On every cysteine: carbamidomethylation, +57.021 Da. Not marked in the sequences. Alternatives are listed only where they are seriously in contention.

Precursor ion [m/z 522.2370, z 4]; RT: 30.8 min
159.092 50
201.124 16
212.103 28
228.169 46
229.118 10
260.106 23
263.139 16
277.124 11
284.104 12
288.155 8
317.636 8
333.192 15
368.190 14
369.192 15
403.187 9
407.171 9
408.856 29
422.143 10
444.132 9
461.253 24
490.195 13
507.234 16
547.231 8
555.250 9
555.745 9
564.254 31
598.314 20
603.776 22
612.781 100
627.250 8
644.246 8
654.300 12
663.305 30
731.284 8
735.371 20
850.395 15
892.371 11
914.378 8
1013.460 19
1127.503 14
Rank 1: ISWCS(+27.99)VTPNYDHHGAWK
ID confidence: 0.60
Could also be: (+27.99)-ISWCSVTPNYDHHGAWK [0.20]
Measured neutral mass: 2084.919 Da
Explained peaks (first sequence): 333.19 [y_2 +WK] | 461.25 [y_4 +GA] | 598.31 [y_5 +H] | 735.37 [y_6 +H] | 368.19 [y_6++] | 850.40 [y_7 +D] | 1013.46 [y_8 +Y] | 507.23 [y_8++] | 1127.50 [y_9 +N] | 564.25 [y_9++] | 612.78 [y_10++ +P] | 408.86 [y_10+++] | 663.31 [y_11++ +T] | 201.12 [b_2 +IS] | 547.23 [b_4 +WC] | 555.25 [y_9-H2O++] | 555.75 [y_9-NH3++] | 603.78 [y_10-H2O++] | 654.30 [y_11-H2O++] | 369.19 [b_3-H2O] | 644.25 [b_5-H2O] | 212.10 [internal-PN] | 403.19 [internal-HHGA] | 490.20 [internal-PNYD] | 627.25 [internal-PNYDH] | 159.09 [imm(W)]

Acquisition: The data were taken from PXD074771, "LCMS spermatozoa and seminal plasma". The sample derives from Equus caballus. The sample: material: spermatozoa (semen pellet). The proteins were cleaved with trypsin. Recorded with HCD fragmentation (instrument: Q Exactive HF).